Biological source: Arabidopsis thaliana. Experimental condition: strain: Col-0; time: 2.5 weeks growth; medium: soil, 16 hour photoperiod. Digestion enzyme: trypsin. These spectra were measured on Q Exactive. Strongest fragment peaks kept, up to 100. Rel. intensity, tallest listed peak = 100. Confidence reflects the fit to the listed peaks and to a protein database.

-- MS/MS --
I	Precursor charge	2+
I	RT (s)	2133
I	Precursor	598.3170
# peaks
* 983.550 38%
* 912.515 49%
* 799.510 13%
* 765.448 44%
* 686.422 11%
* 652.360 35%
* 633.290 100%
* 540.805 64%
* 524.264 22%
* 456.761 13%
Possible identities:
- DPAFLKWYR: almost certain, 99%
PTMs: none
Calculated monoisotopic mass: 1194.6186 Da
Intensity explained: 68%
Cleavages seen: 6 of 8
Residues whose order the peaks leave open: W7-R9
Marked peaks: 540.805 = y8 2+, 912.515 = y6, 765.448 = y5, 983.550 = y7, 652.360 = y4, 524.264 = y3, 456.761 = y6 2+